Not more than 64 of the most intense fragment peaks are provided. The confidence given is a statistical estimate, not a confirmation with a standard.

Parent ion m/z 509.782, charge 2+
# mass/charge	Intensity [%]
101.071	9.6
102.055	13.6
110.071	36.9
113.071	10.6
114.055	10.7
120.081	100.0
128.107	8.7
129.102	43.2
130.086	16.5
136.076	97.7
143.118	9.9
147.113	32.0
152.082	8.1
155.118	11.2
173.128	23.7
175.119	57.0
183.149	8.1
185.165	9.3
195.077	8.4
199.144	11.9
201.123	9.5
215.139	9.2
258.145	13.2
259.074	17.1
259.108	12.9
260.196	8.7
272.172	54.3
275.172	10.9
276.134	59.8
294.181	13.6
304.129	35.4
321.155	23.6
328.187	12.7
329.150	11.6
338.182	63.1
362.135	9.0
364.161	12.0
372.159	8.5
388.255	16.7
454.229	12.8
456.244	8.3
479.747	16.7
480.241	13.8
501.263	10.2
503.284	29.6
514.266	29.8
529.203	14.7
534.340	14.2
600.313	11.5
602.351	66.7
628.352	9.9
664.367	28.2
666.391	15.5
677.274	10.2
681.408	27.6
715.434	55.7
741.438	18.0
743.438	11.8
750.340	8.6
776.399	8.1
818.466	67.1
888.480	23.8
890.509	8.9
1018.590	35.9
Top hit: [+26.0157]-NYLVDLQK (85%)
Mods: an acetaldehyde adduct on the N-terminus
Intensity explained: 35%
Bonds covered: 6 of 7
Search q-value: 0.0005
Order not shown by the fragments: N1-Y2
Peak assignments:
ion	m/z
imm(Q)	101.071
a1	113.071
y1-H2O	129.102
y1-NH3	130.086
imm(Y)	136.076
y1	147.113
y2-NH3	258.145
y2	275.172
a2	276.134
b2	304.129
internal LVD	328.187
y3	388.255
internal VDLQ	456.244
y4	503.284
y5	602.351
y6	715.434

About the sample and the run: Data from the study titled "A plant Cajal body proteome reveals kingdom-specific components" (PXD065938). Sample origin: Nicotiana benthamiana. Sample conditions: material: leaf nuclear fractions and isolated Cajal bodies; extract: fluorescence-activated sorted nuclei and particles, crosslink reversed; method: label-free, Orbitrap Exploris 480, top20 HCD; pooled peak list. Protease: trypsin. Multiply charged fragments may be listed at their singly charged m/z, since the data were charge-deconvoluted.